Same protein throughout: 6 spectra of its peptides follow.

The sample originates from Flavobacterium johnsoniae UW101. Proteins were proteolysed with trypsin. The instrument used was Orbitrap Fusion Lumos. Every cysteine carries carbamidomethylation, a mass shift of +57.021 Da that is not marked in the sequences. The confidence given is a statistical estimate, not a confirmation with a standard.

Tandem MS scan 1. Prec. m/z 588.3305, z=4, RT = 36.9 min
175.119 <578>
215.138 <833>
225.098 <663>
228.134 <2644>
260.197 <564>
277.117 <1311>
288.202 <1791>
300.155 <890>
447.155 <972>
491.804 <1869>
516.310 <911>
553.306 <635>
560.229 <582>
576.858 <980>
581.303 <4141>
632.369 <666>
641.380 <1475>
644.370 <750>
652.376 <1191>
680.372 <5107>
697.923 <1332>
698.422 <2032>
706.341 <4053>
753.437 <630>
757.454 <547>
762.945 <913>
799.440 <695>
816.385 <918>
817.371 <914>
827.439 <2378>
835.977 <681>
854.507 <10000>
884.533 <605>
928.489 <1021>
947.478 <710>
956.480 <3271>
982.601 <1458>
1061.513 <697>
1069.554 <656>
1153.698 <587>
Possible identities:
- RPTPEVFEIEGLKPIQVEIR (99%)
Annotation:
y1: 175.119
y2: 288.202
y4: 516.310
y5: 644.370
y6: 757.454
y7: 854.507
y8: 982.601
y8++: 491.804
y10++: 576.858
y11++: 641.380
y12++: 697.923
y14++: 835.977
b5: 581.303
b6: 680.372
b7: 827.439
b8: 956.480
b9: 1069.554
y11-H2O++: 632.369
y13-H2O++: 753.437
a5: 553.306
a6: 652.376
a7: 799.440
a8: 928.489
int QV: 228.134
int FE: 277.117
int IEG: 300.155
y12++ 13C: 698.422

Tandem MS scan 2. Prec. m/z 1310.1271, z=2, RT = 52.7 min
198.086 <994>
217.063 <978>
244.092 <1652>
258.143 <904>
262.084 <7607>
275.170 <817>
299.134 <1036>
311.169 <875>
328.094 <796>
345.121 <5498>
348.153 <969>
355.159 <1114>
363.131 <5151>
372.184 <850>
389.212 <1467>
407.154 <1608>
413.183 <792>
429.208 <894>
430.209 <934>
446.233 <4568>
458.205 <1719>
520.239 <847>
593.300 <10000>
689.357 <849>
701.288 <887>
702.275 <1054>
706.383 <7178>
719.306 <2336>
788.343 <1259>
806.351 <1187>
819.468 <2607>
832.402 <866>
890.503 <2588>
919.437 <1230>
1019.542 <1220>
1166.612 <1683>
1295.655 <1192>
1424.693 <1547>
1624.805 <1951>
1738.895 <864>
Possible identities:
- M(ox)NTINEYLSLEEFEAIIFGNQK (99%)
Annotation:
y2: 275.170
y3: 389.212
y4: 446.233
y5: 593.300
y6: 706.383
y7: 819.468
y8: 890.503
y9: 1019.542
y10: 1166.612
y11: 1295.655
y12: 1424.693
y14: 1624.805
b2: 262.084
b3: 363.131
y2-NH3: 258.143
y3-NH3: 372.184
y4-NH3: 429.208
y6-NH3: 689.357
b2-CH4SO: 198.086
b3-CH4SO: 299.134
b3-H2O: 345.121
b4-H2O: 458.205
b6-H2O: 701.288
b6-NH3: 702.275
int NE: 244.092
int FEA: 348.153
int NEY: 407.154
int INEY: 520.239

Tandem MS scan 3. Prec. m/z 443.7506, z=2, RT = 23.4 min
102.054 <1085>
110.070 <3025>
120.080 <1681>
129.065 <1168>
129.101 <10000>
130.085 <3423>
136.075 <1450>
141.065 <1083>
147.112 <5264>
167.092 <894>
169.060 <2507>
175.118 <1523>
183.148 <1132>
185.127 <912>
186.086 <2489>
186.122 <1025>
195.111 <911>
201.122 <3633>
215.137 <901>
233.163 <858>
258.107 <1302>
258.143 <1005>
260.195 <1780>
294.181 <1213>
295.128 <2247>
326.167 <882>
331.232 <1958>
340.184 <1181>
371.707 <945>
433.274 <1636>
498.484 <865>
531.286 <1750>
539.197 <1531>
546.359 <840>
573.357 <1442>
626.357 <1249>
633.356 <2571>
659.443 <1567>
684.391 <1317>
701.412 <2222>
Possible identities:
- GQQEIALK (98%)
Annotation:
y1: 147.112
y2: 260.195
y3: 331.232
y5: 573.357
y6: 701.412
b2: 186.086
y1-H2O: 129.101
y1-NH3: 130.085
y6-NH3: 684.391
b2-NH3: 169.060
immonium E: 102.054

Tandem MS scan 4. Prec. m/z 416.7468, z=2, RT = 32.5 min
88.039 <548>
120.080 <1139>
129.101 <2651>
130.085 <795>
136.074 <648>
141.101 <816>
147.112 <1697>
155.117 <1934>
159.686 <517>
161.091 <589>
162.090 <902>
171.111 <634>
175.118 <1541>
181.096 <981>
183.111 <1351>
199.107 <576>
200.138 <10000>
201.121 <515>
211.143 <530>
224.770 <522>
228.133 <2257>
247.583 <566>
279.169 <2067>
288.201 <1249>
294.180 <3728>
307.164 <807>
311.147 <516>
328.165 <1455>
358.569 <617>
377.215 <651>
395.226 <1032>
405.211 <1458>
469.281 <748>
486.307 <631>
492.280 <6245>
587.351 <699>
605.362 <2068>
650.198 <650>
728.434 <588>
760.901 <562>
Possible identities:
- NIIPTFK (99%)
Annotation:
y1: 147.112
y2: 294.180
y3: 395.226
y4: 492.280
y5: 605.362
b2: 228.133
y1-H2O: 129.101
y1-NH3: 130.085
y3-H2O: 377.215
y5-H2O: 587.351
a2: 200.138
int PT-CO: 171.111
int PT-H2O: 181.096
int PT: 199.107
int IP: 211.143
immonium F: 120.080

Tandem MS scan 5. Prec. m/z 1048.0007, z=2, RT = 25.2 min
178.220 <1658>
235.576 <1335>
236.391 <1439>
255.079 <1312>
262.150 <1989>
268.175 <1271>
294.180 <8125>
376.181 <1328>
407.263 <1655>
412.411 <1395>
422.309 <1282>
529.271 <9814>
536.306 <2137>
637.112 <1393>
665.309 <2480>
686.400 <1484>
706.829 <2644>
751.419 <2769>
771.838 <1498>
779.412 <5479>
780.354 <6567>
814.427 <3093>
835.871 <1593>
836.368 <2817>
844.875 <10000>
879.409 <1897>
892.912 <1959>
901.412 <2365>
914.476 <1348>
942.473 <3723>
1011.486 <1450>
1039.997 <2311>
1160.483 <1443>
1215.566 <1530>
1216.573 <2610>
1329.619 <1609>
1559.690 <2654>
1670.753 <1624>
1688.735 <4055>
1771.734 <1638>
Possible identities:
- KREDHLYSGENTEEIFK (99%)
Annotation:
y2: 294.180
y3: 407.263
y4: 536.306
b4: 529.271
b6: 779.412
b7: 942.473
b10: 1215.566
b11: 1329.619
b11++: 665.309
b13: 1559.690
b13++: 780.354
b14: 1688.735
b14++: 844.875
b15++: 901.412
b2-NH3: 268.175
b8-H2O: 1011.486
b12-H2O++: 706.829
b13-NH3++: 771.838
b14-H2O++: 835.871
b14-NH3++: 836.368
a6: 751.419
a7: 914.476

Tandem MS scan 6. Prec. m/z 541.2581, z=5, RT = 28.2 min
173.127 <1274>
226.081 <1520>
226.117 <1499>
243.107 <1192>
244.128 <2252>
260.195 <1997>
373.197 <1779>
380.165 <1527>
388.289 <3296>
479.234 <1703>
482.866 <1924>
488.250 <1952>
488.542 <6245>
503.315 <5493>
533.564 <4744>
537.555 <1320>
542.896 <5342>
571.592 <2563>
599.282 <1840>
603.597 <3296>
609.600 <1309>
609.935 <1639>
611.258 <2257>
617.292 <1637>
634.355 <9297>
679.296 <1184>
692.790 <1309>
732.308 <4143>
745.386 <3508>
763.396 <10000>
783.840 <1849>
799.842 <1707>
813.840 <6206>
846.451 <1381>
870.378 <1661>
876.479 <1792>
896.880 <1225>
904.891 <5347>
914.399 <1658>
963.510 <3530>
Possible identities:
- NQHVYHGGNFHGDYISLEMDKLK (99%)
Annotation:
y2: 260.195
y3: 388.289
y4: 503.315
y5: 634.355
y6: 763.396
y7: 876.479
y8: 963.510
b2: 243.107
b3: 380.165
b4: 479.234
b13++: 732.308
b13+++: 488.542
b14++: 813.840
b14+++: 542.896
b15++: 870.378
b16+++: 609.600
y6-H2O: 745.386
y6-H2O++: 373.197
b2-NH3: 226.081
b16-H2O++: 904.891
int DK: 244.128
int MDKL: 488.250
b16+++ 13C: 609.935

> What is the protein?
Histidine ammonia-lyase (Fjoh_1109, A5FKY3).

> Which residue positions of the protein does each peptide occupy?
MNTINEYLSLEEFEAIIFGNQK (1-22), RPTPEVFEIEGLKPIQVEIR (166-185), GQQEIALK (245-252), KREDHLYSGENTEEIFK (265-281), NQHVYHGGNFHGDYISLEMDKLK (328-350), NIIPTFK (481-487).

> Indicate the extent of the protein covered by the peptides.
19%, that is 97 of 506 residues.